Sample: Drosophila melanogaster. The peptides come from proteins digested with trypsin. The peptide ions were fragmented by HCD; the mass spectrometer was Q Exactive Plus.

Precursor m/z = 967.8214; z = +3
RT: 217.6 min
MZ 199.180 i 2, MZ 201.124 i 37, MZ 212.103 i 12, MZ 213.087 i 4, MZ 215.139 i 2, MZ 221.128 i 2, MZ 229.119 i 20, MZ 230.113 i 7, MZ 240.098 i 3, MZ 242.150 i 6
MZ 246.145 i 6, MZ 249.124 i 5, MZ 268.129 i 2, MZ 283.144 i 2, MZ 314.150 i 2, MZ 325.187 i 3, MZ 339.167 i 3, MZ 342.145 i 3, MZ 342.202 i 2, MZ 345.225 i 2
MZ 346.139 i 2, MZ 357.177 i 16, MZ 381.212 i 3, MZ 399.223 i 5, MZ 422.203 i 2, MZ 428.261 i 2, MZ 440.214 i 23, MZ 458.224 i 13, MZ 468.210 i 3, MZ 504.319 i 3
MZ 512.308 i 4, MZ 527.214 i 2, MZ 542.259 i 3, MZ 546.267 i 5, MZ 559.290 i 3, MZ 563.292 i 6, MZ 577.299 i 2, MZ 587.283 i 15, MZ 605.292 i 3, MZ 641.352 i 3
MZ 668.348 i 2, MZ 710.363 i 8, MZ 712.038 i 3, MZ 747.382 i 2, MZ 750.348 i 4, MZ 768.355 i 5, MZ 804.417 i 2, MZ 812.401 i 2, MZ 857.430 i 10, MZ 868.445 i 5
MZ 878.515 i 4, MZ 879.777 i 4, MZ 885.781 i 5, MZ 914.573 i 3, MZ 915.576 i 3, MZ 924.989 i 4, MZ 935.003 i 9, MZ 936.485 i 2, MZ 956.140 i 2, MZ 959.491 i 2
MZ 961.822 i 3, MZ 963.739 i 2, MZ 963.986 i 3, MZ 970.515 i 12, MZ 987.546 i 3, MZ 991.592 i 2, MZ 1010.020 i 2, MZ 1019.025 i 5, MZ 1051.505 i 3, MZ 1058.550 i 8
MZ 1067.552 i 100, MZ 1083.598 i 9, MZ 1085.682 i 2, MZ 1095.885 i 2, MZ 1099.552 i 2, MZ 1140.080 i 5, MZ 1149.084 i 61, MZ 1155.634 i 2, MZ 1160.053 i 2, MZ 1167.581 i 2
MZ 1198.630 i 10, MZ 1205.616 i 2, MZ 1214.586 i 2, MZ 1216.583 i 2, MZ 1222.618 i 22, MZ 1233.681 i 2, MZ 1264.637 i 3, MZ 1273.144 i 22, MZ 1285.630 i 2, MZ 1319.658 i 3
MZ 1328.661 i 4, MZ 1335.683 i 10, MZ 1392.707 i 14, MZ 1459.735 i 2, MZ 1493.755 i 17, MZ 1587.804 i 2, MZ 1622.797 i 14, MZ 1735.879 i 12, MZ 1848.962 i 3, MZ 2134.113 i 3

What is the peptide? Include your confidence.
DLQTFYPTSLLETGHDILFFW(+31.99)VAR
Confidence in the match: 0.90

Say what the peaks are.
1067.552 (y18 2+), 1149.084 (y19 2+), 201.124 (a2), 440.214 (b4-H2O), 1273.144 (y21 2+), 1222.618 (y20 2+), 229.119 (b2), 1493.755 (y12), 357.177 (b3), 587.283 (b5-H2O), 1622.797 (y13), 1392.707 (y11), 458.224 (b4), 1735.879 (y14), 212.103 (internal QT-H2O), 970.515 (y7), 1335.683 (y10), 857.430 (y6), 1198.630 (y9), 1083.598 (y8), 1058.550 (y18-H2O 2+), 710.363 (y5), 230.113 (internal QT), 242.150 (internal LQ), 563.292 (y4), 1019.025 (y17 2+), 868.445 (y14 2+), 546.267 (y4-NH3), 249.124 (internal TF), 768.355 (b6), 1140.080 (y19-H2O 2+), 399.223 (internal PTSL), 512.308 (internal PTSLL), 924.989 (y15 2+), 750.348 (b6-H2O), 1328.661 (b22 2+), 605.292 (b5), 961.822 (p-H2O 3+), 1264.637 (y21-NH3 2+), 641.352 (internal PTSLLE), 2134.113 (y18), 339.167 (b3-H2O), 1848.962 (y15), 1319.658 (b22-H2O 2+), 577.299 (a5), 959.491 (y16-H2O 2+), 1010.020 (y17-H2O 2+), 747.382 (y12 2+), 342.202 (internal DIL), 221.128 (internal TF-CO), 345.225 (y3), 668.348 (y10 2+)

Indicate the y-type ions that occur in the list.
y3, y4, y5, y6, y7, y8, y9, y10, y11, y12, y13, y14, y15, y17, y18, y19, y20 and y21.

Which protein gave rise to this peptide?
Valine--tRNA ligase (ValRS, A0A0B4KF06), residues 607 to 630 (not unique: other genes encoding it, 1).

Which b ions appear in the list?
b2, b3, b4, b5, b6 and b22.